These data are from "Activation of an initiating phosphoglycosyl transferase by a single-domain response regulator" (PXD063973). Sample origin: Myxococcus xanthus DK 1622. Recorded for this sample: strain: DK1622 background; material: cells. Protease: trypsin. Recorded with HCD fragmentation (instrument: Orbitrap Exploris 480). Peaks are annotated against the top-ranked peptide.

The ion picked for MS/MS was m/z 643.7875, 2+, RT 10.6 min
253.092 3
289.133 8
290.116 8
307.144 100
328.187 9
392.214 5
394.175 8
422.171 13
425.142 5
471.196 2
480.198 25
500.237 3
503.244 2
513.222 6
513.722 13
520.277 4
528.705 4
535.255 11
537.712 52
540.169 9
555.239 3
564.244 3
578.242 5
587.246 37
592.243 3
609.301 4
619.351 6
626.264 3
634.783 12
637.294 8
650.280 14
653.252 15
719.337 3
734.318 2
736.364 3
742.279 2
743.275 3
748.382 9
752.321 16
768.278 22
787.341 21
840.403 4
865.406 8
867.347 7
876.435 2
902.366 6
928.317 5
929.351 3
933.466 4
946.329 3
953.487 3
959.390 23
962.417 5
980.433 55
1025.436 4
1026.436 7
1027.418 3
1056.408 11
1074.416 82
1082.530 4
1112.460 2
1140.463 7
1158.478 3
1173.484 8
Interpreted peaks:
* 307.144 = y2
* 1074.416 = y9
* 980.433 = b9
* 537.712 = y9^2
* 587.246 = y10^2
* 480.198 = y8^2
* 959.390 = y8
* 787.341 = y6
* 752.321 = b7
* 650.280 = y5
* 422.171 = y3
* 634.783 = p-H2O^2
* 535.255 = y4
* 1056.408 = y9-H2O
* 328.187 = b3
* 289.133 = y2-H2O
* 865.406 = b8
* 394.175 = y6^2
* 637.294 = b6
* 290.116 = y2-NH3
* 1173.484 = y10
* 1140.463 = b10
* 902.366 = y7
* 962.417 = b9-H2O
* 425.142 = int DGDH
* 578.242 = y10-H2O^2
* 528.705 = y9-H2O^2
* 609.301 = a6
* 500.237 = b5
* 253.092 = int DH
* 734.318 = b7-H2O
* 471.196 = y8-H2O^2
Rank 1: LVDGDHDIDC[Carbamidomethyl]K
Assignment confidence: firm, 99%
Modified residues: carbamidomethylation on C10
Molecular formula: C52H83N15O21S
Monoisotopic mass: 1285.5609 Da
Mass error: -0.3 ppm
Intensity explained: 77%
Bond coverage: 10 of 10
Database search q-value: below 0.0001
Source protein: Protein YjdM (MXAN_6155, Q1CZ87)
Position in protein: 86-96
Order not fixed by the main ion series: none